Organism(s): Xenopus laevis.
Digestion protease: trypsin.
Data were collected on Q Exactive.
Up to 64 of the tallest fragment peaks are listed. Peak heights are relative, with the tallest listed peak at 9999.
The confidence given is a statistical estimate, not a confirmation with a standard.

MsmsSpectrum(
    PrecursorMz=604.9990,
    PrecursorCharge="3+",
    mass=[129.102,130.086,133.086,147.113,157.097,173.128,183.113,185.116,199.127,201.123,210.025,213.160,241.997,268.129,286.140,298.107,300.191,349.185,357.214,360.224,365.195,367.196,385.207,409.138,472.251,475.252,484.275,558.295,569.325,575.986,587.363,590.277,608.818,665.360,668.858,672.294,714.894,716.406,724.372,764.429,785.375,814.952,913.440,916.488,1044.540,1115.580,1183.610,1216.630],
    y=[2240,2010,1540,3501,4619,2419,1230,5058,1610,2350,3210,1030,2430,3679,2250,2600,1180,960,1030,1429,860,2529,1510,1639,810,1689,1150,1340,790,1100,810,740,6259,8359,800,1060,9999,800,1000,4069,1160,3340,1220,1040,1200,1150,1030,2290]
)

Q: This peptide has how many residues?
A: Length: 17 residues.

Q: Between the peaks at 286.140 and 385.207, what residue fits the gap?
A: Difference 99.067, in line with valine (V) (residue mass 99.068).

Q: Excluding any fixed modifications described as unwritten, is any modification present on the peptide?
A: Yes. On the peptide: deamidation on N13.

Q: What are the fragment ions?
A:
147.113  y1 +K
360.224  y3 +NV
475.252  y4 +D
590.277  y5 +N[+0.9840]
916.488  y8 +AVR
1044.540  y9 +Q
1115.580  y10 +A
558.295  y10 2+
1216.630  y11 +T
608.818  y11 2+
665.360  y12 2+ +I
714.894  y13 2+ +V
764.429  y14 2+ +V
814.952  y15 2+ +T
575.986  y16 3+ +P
286.140  b3 +SPT
385.207  b4 +V
484.275  b5 +V
129.102  y1-H2O
130.086  y1-NH3
268.129  b3-H2O
367.196  b4-H2O
157.097  a2
357.214  a4
173.128  int TV-CO
183.113  int TV-H2O
201.123  int TV
213.160  int VI
300.191  int TVV

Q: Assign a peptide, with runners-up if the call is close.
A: SPTVVITAQAVRN[+0.9840]DNVK - 0.95